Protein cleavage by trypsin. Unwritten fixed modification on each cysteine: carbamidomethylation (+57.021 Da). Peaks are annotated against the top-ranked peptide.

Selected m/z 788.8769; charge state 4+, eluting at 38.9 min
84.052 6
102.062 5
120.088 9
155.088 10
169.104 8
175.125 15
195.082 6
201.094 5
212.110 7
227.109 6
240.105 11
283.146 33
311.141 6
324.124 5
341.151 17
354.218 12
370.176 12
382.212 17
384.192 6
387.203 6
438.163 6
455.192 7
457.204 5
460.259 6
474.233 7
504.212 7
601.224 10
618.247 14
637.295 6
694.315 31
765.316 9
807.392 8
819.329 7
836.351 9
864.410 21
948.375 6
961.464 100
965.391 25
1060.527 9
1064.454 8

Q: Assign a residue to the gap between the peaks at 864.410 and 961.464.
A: The two peaks differ by 97.054; this matches proline (P), residue mass 97.053.

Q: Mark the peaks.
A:
- 175.125: y1
- 195.082: b2-NH3
- 212.110: b2
- 283.146: internal YF-CO
- 311.141: internal YF
- 324.124: b3-NH3
- 341.151: b3
- 370.176: y3-NH3
- 382.212: internal PANV
- 387.203: y3
- 438.163: b4-NH3
- 455.192: b4
- 457.204: y4-NH3
- 474.233: y4
- 504.212: internal PENY
- 601.224: b5-NH3
- 618.247: b5
- 637.295: y5
- 694.315: y6
- 765.316: b6
- 807.392: y7
- 819.329: b7-NH3
- 836.351: b7
- 864.410: y8
- 948.375: b8-NH3
- 961.464: y9
- 965.391: b8
- 1060.527: y10
- 1064.454: b9

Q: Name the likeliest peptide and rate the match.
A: NPENYFAEVEQAAFTPANVVPGIGYSPDR, probability 0.99

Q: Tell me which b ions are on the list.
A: b2, b3, b4, b5, b6, b7, b8 and b9.

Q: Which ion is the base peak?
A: Peak m/z 961.464 -> y9: the last 9 residues (PGIGYSPDR), charge 1+.

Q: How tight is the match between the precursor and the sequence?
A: Calc. m/z 788.8794, error -3.2 ppm.